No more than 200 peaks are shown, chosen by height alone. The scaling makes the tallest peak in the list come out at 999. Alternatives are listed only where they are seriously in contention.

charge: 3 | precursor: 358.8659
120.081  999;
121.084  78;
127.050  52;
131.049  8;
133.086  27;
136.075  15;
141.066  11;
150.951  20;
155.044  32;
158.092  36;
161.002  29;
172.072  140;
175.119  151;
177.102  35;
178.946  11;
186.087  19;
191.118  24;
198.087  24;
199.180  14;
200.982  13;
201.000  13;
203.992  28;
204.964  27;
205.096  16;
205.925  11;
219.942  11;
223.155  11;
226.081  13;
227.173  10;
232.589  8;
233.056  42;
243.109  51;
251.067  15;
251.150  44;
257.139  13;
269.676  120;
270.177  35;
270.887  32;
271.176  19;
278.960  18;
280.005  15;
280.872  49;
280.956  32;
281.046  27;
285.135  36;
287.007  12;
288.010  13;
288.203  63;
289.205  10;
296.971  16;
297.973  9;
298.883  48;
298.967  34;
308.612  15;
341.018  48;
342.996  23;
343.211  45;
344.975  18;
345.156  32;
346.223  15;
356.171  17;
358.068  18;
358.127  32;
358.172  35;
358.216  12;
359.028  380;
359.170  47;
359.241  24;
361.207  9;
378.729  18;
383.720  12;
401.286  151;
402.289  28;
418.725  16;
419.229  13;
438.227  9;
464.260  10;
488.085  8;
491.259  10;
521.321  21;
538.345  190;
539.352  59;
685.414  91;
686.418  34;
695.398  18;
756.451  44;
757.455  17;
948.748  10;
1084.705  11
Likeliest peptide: FGNAFHLLR
How sure: very high
Mods: none
Calculated monoisotopic mass: 1073.5770 Da
Precursor error: -1.1 ppm
Bond coverage: 8 of 8
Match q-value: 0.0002
Neutral mass: 1073.576 Da
Peaks accounted for: immonium F (120.081); immonium F iso1 (121.084); y1-NH3 (158.092); GN internal (172.072); y1 (175.119); a2 (177.102); NA internal (186.087); LL-CO internal (199.180); b2 (205.096); HL-CO internal (223.155); LL internal (227.173); GNA internal (243.109); HL internal (251.150); FH-CO internal (257.139); y4^2 (269.676); y4^2 iso1 (270.177); y2-NH3 (271.176); FH internal (285.135); y2 (288.203); y2 iso1 (289.205); y5^2 (343.211); AFH internal (356.171); y6^2 (378.729); y3 (401.286); y3 iso1 (402.289); y8^2 (464.260); y4-NH3 (521.321); y4 (538.345); y4 iso1 (539.352); y5 (685.414); y5 iso1 (686.418); y6 (756.451); y6 iso1 (757.455)

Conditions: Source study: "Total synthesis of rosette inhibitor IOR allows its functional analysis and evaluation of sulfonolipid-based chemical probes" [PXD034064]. Proteins were subjected to digestion with trypsin.